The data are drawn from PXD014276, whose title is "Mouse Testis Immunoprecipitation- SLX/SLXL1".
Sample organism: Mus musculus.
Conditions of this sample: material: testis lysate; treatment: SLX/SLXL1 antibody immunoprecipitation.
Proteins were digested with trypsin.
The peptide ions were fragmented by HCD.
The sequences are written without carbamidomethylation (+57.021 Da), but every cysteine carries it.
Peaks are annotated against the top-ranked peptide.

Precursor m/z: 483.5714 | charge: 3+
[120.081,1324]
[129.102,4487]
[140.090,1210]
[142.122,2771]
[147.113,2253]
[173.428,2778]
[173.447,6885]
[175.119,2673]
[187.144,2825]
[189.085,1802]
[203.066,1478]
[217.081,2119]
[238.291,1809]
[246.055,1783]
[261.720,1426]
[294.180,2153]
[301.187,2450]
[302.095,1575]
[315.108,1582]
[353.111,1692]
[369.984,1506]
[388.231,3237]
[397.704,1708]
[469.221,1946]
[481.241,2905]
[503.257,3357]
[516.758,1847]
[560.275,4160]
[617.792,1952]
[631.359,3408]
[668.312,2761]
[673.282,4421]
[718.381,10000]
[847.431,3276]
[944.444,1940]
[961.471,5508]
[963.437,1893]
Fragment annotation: y1 (175.119); y3 (388.231); y4 (503.257); y5 (631.359); y6 (718.381); y7 (847.431); y8 (961.471); y8^2 (481.241); y9^2 (516.758); y10^2 (560.275); y11^2 (617.792); y12^2 (668.312); y8-17 (944.444); a2 (187.144); internal-TD-28 (189.085); internal-DS (203.066); internal-TD (217.081)
Top candidate: ITDSANESKDNVR, very high
Mods: none
Elemental formula: C57H97N19O25
Organism: Mus musculus